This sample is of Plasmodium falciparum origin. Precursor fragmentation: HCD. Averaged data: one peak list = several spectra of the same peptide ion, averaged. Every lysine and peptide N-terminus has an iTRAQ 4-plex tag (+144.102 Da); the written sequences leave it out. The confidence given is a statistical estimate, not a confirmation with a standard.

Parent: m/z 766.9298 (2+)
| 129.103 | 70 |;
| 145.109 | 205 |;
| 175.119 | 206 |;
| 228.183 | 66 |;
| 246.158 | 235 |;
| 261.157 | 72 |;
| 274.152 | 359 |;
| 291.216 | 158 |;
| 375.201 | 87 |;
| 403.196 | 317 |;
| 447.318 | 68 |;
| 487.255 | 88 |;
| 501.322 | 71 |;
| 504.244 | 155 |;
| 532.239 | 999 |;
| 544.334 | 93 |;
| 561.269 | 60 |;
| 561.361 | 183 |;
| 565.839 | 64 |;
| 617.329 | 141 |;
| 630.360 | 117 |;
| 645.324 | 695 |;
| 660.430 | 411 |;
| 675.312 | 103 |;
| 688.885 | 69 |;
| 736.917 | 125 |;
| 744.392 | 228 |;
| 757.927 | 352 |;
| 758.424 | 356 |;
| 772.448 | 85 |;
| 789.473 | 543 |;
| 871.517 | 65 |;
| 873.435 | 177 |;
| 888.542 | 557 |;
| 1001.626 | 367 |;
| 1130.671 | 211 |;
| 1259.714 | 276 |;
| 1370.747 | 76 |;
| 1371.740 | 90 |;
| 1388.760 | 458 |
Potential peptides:
  EEELVEVNKR 99%
Modified residues: only the fixed ones; Formula: C60[13C]6H113N17[15N]2O22; Calculated monoisotopic mass: 1531.8450 Da
Fragment matches: b3 (532.24), b4 (645.32), y6 (888.54), y5 (789.47), y4 (660.43), y7 (1001.63), b1 (274.15), parent-NH3^2 (758.42), parent-H2O^2 (757.93), b2 (403.20), y9 (1259.71), a1 (246.16), b5 (744.39), y8 (1130.67), y1 (175.12), whole tag (145.11), y3 (561.36), b6 (873.44), a3 (504.24), a4 (617.33), y9^2 (630.36), y3-NH3 (544.33), a2 (375.20), y5-NH3 (772.45), y7^2 (501.32), y2 (447.32), y6-NH3 (871.52), y8^2 (565.84)